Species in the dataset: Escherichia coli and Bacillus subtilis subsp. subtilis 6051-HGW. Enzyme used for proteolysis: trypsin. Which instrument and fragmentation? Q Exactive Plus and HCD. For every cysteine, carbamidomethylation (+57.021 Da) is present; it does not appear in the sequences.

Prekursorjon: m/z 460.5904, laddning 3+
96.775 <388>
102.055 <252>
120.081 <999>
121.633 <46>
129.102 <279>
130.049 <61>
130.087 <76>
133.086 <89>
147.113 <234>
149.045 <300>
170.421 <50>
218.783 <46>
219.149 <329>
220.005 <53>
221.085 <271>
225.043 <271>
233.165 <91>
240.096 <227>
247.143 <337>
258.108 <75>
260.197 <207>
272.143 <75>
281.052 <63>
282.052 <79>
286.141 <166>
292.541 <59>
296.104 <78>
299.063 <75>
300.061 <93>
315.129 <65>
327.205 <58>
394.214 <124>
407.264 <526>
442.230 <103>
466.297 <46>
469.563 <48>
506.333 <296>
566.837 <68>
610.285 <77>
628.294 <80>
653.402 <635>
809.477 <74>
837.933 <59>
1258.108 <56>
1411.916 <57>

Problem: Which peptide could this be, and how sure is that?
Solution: {"IAEQEGVFVFLK": "99%"}

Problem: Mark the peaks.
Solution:
ion	m/z
y1	147.113
y2	260.197
y3	407.264
y4	506.333
y5	653.402
y5^2	327.205
b4	442.230
b6	628.294
y1-H2O	129.102
y1-NH3	130.087
b6-H2O	610.285
VF-CO internal	219.149
EQ-H2O internal	240.096
VF internal	247.143
EQ internal	258.108
EGV internal	286.141
QEG internal	315.129
FVF internal	394.214
imm(E)	102.055
imm(F)	120.081

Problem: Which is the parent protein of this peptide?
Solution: Monothiol bacilliredoxin BrxC (brxC, P39914, Bacillus subtilis), residues 15 to 26.